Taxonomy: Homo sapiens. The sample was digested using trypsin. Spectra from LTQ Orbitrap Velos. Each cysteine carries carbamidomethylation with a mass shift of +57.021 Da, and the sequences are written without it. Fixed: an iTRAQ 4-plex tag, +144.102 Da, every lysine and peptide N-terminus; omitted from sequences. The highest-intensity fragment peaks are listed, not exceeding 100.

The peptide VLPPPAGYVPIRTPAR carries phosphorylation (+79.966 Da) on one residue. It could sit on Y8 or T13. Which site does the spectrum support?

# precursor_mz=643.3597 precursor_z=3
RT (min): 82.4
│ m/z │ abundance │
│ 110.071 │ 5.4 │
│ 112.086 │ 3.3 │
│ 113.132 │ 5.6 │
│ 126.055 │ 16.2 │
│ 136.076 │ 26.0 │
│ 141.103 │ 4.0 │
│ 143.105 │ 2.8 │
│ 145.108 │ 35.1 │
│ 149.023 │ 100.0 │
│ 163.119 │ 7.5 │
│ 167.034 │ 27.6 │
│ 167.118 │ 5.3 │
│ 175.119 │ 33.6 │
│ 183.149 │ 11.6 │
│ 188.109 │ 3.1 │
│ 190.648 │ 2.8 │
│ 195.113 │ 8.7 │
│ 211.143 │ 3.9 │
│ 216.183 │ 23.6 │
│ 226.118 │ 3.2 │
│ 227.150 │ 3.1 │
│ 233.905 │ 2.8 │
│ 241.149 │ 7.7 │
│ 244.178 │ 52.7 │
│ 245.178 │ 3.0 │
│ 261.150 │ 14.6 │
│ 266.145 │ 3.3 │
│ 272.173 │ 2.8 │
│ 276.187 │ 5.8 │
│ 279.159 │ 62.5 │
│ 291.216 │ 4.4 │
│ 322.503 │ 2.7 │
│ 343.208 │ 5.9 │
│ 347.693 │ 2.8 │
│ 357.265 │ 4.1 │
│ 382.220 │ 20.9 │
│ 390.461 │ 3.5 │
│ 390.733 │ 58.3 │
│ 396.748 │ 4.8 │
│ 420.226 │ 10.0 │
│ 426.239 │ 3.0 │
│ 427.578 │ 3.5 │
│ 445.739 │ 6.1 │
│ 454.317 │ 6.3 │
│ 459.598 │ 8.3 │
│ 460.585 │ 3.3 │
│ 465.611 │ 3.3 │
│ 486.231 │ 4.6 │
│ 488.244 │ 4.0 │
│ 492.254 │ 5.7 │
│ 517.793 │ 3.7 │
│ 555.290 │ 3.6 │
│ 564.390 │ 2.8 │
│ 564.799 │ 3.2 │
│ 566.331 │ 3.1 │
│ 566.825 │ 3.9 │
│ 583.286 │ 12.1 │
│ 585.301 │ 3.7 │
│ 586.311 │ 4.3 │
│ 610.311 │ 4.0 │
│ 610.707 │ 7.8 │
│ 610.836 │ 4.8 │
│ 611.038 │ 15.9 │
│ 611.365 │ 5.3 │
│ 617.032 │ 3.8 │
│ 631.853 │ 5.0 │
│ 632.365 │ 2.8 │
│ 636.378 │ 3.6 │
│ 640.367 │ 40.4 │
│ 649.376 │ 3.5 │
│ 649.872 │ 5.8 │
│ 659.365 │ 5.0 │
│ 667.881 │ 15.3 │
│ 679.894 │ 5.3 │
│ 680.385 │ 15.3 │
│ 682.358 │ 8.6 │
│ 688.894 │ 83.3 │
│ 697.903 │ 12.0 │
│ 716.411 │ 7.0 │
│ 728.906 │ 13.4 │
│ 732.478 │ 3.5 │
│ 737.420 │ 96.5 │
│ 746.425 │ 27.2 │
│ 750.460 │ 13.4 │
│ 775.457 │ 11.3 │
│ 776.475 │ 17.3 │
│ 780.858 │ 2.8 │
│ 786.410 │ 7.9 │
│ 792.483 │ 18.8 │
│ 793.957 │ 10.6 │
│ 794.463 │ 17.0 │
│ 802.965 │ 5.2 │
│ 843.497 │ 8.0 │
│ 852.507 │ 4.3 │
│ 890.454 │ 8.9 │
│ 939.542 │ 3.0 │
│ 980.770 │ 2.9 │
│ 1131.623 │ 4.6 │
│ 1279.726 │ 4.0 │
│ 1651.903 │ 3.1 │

Answer: T13 (VLPPPAGYVPIRT(ph)PAR). Compatible with y7²⁺ at 445.739, y7 at 890.454 and b8 at 939.542: T13. Not compatible: Y8.

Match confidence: 0.99
Assigned peaks: 737.420 y14-H3PO4²⁺, 688.894 y13-H3PO4²⁺, 244.178 b1, 640.367 y12-H3PO4²⁺, 145.108 whole tag, 175.119 y1, 136.076 Imm-Y, 216.183 a1, 792.483 y7-H3PO4, 776.475 b7, 794.463 y15-H3PO4²⁺ isotope, 611.038 parent-H3PO4³⁺ isotope, 583.286 internal PPPAGY, 793.957 y15-H3PO4²⁺, 420.226 internal PPPAG, 890.454 y7, 786.410 y14²⁺, 610.707 parent-H3PO4³⁺, 454.317 b3, 445.739 y7²⁺, 343.208 y3, 492.254 y13³⁺, 611.365 parent-H3PO4³⁺ 2nd isotope, 396.748 y7-H3PO4²⁺, 486.231 internal PPAGY, 357.265 b2, 1279.726 y12-H3PO4, 488.244 internal PAGYV, 585.301 internal PPAGYV, 112.086 Imm-R-NH3, 266.145 internal PPA, 226.118 internal PAG, 939.542 b8, 245.178 b1 isotope, 426.239 y4-H3PO4